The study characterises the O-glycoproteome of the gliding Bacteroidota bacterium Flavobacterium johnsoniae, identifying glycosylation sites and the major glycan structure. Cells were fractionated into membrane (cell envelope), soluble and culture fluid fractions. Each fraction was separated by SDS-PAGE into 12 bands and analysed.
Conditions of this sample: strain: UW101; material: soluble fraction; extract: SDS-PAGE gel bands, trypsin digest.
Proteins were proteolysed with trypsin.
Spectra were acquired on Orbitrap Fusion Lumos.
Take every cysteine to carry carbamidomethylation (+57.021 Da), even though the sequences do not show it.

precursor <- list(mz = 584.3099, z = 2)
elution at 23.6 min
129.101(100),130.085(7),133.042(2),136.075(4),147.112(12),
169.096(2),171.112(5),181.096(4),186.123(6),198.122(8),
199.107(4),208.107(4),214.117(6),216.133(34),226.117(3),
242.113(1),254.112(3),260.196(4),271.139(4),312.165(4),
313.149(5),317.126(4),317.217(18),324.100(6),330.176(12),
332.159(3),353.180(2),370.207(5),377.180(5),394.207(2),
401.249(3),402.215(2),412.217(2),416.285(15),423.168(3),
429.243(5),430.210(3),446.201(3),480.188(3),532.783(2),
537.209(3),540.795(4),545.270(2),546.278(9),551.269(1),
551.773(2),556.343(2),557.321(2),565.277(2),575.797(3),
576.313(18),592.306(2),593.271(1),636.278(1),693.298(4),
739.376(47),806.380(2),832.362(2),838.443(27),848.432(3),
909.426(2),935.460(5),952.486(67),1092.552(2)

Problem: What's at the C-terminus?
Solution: K = lysine.

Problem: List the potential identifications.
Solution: SKNVYCVGLK (99%)

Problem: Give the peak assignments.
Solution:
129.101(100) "y1-H2O",130.085(7) "y1-NH3",133.042(2) "imm C(cam)",136.075(4) "imm Y",147.112(12) "y1",
169.096(2) "unassigned",171.112(5) "int(GL)",181.096(4) "unassigned",186.123(6) "int(NV-CO)",198.122(8) "b2-H2O",
199.107(4) "b2-NH3",208.107(4) "unassigned",214.117(6) "int(NV)",216.133(34) "b2",226.117(3) "unassigned",
242.113(1) "unassigned",254.112(3) "unassigned",260.196(4) "y2",271.139(4) "unassigned",312.165(4) "b3-H2O",
313.149(5) "b3-NH3",317.126(4) "int(CVG)",317.217(18) "y3",324.100(6) "int(YC)",330.176(12) "b3",
332.159(3) "unassigned",353.180(2) "unassigned",370.207(5) "unassigned",377.180(5) "int(NVY)",394.207(2) "unassigned",
401.249(3) "a4",402.215(2) "unassigned",412.217(2) "b4-NH3",416.285(15) "y4",423.168(3) "int(VYC)",
429.243(5) "b4",430.210(3) "int(CVGL)",446.201(3) "b8-NH3 2+",480.188(3) "int(YCVG)",532.783(2) "unassigned",
537.209(3) "int(NVYC)",540.795(4) "y9 2+",545.270(2) "unassigned",546.278(9) "unassigned",551.269(1) "unassigned",
551.773(2) "unassigned",556.343(2) "unassigned",557.321(2) "unassigned",565.277(2) "unassigned",575.797(3) "p-NH3 2+",
576.313(18) "y5",592.306(2) "b5",593.271(1) "unassigned",636.278(1) "unassigned",693.298(4) "unassigned",
739.376(47) "y6",806.380(2) "unassigned",832.362(2) "unassigned",838.443(27) "y7",848.432(3) "unassigned",
909.426(2) "unassigned",935.460(5) "y8-NH3",952.486(67) "y8",1092.552(2) "unassigned"

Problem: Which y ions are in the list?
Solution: y1, y2, y3, y4, y5, y6, y7, y8 and y9.

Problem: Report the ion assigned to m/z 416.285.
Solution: m/z 416.285 is labelled y4, which refers to the last 4 residues (VGLK), charge 1+.

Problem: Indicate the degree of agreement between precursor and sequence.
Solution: The theoretical value, m/z 584.3132, yields a relative error of -5.6 ppm.